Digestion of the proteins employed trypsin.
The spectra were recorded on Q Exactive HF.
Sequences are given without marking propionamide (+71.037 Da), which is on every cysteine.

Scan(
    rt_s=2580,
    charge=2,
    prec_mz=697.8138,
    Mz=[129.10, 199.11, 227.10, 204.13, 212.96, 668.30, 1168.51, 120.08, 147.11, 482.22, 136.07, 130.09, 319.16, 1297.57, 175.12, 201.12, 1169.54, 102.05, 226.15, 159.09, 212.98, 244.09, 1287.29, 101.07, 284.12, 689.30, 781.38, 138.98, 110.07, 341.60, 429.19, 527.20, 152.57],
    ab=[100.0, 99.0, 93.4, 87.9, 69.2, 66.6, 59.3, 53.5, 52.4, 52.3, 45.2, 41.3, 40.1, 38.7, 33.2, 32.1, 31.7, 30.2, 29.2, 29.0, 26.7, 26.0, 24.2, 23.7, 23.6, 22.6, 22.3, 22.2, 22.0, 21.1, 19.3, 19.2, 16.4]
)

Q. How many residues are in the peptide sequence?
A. Number of residues: 12.

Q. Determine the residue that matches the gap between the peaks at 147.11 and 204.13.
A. It works out to 57.02, which fits glycine (G) (residue mass 57.02).

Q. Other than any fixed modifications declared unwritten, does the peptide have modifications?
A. Modifications to report: none.

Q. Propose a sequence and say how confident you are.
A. PEGNESIWYDGK (99%)

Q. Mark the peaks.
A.
129.10,y1-H2O+
199.11,a2+
227.10,b2+
204.13,y2+
668.30,y5+
1168.51,y10+
147.11,y1+
482.22,y4+
136.07,imm Y
130.09,y1-NH3+
319.16,y3+
1297.57,y11+
201.12,int SI
102.05,imm E
159.09,imm W
244.09,int NE
284.12,b3+
689.30,precursor-NH3++
781.38,y6+

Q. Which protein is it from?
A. Dimethylglycine dehydrogenase (DMGDH, F1MDJ6), residues 784 to 795.

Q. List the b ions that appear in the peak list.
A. b2 and b3.

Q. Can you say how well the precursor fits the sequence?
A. The computed m/z is 697.8148; the error is therefore -1.4 ppm.

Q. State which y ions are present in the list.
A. y1, y2, y3, y4, y5, y6, y10 and y11.